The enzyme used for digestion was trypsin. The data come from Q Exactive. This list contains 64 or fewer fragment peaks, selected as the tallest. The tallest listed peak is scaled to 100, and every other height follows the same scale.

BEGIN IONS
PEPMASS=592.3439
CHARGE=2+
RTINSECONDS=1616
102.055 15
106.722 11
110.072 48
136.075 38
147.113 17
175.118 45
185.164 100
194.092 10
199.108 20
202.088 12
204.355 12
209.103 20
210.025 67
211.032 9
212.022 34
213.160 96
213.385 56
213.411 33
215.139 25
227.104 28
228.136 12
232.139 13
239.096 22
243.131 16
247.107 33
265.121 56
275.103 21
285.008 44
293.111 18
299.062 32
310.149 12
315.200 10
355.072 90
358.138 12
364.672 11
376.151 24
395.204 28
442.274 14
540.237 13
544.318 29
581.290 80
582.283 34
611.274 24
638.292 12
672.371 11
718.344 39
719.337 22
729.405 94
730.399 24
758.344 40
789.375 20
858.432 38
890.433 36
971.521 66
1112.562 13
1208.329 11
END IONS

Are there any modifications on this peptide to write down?
Modifications to report: none.

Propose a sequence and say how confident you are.
LVLEGQAAVQR (prob. 99%)

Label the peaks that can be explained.
185.164 = a2, 213.160 = b2, 729.405 = y7, 971.521 = y9, 175.118 = y1, 858.432 = y8, 544.318 = y5, 102.055 = immonium E, 672.371 = y6